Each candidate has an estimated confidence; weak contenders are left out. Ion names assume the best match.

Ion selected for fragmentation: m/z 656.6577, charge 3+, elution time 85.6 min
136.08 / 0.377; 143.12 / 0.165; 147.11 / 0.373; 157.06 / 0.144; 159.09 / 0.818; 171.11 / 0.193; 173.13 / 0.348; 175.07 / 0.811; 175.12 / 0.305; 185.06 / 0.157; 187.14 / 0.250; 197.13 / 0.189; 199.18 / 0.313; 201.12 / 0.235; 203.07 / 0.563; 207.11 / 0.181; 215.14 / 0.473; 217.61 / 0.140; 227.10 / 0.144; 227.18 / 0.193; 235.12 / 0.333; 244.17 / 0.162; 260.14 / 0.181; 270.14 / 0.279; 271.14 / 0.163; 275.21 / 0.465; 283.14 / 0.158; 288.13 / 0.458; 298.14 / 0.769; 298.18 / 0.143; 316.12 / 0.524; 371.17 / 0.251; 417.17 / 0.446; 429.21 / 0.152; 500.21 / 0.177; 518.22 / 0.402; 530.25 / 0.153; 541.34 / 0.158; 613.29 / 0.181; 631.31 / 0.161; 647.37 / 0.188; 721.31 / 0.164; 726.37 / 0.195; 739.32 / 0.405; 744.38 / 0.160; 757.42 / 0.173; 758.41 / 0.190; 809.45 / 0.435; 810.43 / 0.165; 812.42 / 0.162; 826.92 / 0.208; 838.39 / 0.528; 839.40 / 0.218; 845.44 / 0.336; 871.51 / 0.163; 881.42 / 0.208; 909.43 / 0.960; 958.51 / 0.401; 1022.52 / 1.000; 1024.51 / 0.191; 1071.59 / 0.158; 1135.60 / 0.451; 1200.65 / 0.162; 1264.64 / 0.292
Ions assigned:
y1+ +K 147.11
y2+ +K 275.21
y6+ 739.32
y7+ +V 838.39
y8+ +A 909.43
y9+ +L 1022.52
y10+ +I 1135.60
y11+ +E 1264.64
y14++ +TTW 826.92
b2+ +DS 203.07
y6-H2O+ 721.31
y8-CH4SO+ 845.44
y9-CH4SO+ 958.51
y11-CH4SO+ 1200.65
b2-H2O+ 185.06
b3-H2O+ 298.14
a2+ 175.07
int(AV-CO) 143.12
int(AV) 171.11
int(SI-CO) 173.13
int(IT-CO) 187.14
int(IT-H2O) 197.13
int(IL-CO) 199.18
int(SI) 201.12
int(IT) 215.14
int(IL) 227.18
int(TW-CO) 260.14
int(TW) 288.13
int(TWE) 417.17
int(WEI) 429.21
int(TTWE) 518.22
imm W 159.09
Match: DSITTWEILAVS(+27.99)M(+15.99)SDKK
Confidence in the match: about even, 45%
Close rivals: DSITTWEILAVSM(+15.99)S(+27.99)DKK - about even, 45%
These differ only in where the modification sits.
Protein match: Complement C3 (C3, P01024)
Residues: 797-813
Organism: Homo sapiens
Neutral mass: 1966.951 Da

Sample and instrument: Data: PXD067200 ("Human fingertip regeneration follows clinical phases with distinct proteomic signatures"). The sample under study is from Homo sapiens. The sample: material: wound fluid; clinical group: fingertip amputation wound; treatment: silicone finger cap. The proteins were cleaved with trypsin. The data come from Q Exactive HF.